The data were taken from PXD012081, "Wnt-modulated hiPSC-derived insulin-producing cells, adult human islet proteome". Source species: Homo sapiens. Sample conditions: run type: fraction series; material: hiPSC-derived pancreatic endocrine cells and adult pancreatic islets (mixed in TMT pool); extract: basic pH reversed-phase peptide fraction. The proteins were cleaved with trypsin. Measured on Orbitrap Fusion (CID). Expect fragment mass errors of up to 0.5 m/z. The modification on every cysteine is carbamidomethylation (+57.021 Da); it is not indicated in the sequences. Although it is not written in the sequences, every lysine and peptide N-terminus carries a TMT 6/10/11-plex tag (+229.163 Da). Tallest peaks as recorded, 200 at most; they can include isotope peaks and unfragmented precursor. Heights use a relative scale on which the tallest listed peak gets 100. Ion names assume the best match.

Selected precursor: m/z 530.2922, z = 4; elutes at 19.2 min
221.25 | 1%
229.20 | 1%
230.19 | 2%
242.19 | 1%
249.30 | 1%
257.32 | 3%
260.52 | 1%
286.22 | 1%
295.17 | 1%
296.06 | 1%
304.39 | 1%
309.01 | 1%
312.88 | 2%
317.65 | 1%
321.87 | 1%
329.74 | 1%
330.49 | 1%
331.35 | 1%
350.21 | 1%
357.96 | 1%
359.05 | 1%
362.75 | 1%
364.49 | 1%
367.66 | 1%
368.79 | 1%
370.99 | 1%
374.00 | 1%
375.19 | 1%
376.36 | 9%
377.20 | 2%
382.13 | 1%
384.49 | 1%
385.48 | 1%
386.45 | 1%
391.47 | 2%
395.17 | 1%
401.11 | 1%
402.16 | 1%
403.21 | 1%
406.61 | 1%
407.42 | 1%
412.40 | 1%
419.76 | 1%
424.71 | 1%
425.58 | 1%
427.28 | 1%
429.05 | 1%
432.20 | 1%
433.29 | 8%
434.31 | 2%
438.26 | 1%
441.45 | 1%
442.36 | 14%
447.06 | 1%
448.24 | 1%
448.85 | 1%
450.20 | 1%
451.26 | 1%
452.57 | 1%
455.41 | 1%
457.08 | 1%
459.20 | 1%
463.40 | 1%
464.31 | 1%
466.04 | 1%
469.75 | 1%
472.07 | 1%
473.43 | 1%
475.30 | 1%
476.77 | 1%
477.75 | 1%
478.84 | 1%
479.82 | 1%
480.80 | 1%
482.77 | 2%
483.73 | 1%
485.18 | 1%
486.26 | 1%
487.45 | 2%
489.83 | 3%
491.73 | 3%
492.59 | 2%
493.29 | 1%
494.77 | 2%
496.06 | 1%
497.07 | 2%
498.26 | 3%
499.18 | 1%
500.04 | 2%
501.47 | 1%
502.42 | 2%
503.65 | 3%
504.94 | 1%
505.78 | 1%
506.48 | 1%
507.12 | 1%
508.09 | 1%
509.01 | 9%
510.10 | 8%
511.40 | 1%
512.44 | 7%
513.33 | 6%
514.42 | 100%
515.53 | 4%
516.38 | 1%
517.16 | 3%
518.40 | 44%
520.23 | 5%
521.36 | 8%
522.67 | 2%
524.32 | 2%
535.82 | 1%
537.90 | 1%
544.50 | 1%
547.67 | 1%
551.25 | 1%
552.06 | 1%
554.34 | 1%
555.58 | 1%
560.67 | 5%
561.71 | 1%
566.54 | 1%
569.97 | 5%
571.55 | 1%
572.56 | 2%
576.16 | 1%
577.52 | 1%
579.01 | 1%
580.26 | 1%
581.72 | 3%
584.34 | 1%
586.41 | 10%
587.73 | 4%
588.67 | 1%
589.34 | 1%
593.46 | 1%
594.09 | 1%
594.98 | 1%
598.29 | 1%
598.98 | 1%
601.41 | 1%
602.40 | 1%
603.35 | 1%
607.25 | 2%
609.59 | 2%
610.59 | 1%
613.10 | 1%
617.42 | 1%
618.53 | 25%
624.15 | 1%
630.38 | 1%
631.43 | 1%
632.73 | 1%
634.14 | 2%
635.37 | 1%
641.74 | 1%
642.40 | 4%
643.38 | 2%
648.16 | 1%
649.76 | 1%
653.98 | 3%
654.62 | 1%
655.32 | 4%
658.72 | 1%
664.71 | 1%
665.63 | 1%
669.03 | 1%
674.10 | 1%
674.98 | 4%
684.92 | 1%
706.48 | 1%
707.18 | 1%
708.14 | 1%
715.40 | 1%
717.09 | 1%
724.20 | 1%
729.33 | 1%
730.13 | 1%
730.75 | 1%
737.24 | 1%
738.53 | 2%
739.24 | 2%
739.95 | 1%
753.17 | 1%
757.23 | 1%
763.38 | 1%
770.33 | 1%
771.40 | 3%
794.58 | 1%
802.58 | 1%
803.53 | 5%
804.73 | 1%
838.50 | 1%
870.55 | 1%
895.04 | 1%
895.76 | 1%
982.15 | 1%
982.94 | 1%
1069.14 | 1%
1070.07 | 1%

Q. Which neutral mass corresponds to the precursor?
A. 2117.140 Da, from (m/z − 1.00728) × 4.

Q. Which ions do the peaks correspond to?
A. y1 +K at 376.36 | y2^2+ +H at 257.32 | y3 +E at 642.40 | y5^2+ +IQ at 442.36 | b2 +EQ at 487.45 | b3 +M[Oxidation] at 634.14 | b6^2+ +EKD at 618.53 | b7^2+ +I at 674.98 | b9^2+ +QE at 803.53 | y5-H2O^2+ at 433.29 | y1 isotope at 377.20 | y3 isotope at 643.38

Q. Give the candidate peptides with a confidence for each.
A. EQM[Oxidation]EKDIQEHK
Conf.: very strong